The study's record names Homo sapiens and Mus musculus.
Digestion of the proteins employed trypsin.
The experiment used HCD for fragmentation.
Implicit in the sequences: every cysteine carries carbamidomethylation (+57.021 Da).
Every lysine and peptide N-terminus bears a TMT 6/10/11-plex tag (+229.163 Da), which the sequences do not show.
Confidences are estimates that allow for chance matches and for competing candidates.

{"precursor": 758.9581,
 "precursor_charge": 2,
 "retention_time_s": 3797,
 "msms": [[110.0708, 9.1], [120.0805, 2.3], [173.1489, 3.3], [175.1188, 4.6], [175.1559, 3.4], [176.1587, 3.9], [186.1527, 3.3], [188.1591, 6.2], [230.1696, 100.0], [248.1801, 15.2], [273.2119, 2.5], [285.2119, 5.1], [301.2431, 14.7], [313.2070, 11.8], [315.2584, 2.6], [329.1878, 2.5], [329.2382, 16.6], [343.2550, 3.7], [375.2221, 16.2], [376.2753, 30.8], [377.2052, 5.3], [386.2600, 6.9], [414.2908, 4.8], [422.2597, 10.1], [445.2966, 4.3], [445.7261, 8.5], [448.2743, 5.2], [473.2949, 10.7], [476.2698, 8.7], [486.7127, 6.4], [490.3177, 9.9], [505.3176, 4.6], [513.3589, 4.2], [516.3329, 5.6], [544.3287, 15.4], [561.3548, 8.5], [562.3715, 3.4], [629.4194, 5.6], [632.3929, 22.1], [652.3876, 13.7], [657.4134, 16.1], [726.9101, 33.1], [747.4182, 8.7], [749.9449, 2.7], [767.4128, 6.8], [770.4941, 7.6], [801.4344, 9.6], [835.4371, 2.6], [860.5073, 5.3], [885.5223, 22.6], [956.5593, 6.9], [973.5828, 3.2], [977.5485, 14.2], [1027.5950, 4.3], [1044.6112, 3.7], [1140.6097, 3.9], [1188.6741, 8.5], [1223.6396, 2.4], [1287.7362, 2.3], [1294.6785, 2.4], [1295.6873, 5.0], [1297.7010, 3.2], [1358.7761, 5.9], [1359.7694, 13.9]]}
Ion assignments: y1 (376.2753), y2 (490.3177), y3 (561.3548), y4 (632.3929), y5 (747.4182), y6 (860.5073), y7 (973.5828), y10 (1188.6741), b1 (329.2382), b2 (386.2600), b3 (473.2949), b4 (544.3287), b5 (657.4134), b6 (770.4941), b7 (885.5223), b8 (956.5593), b9 (1027.5950), a1 (301.2431), a3 (445.2966), a4 (516.3329), a5 (629.4194), p-H2O++ (749.9449), whole tag (230.1696)
Likeliest peptide: VGSALLDAANK
Confidence in the match: confident
Could also be: -
PTMs: only the fixed ones; Chemical formula: C61[13C]8H119N15[15N]2O20; Calculated monoisotopic mass: 1515.9026 Da; Precursor error: -0.7 ppm; Explained intensity: 55%; Bonds covered: 10 of 10; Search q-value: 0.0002; From protein: Cadherin EGF LAG seven-pass G-type receptor 2 (Celsr2, Q9R0M0); Protein positions: 2111-2121; Organism: Mus musculus; Residues the ladder does not order: none
Another precursor seems to contribute: M[Oxidation]YPIDFEK (2+), giving y2 (505.3176), y3 (652.3876), y4 (767.4128), y6 (977.5485), y7 (1140.6097)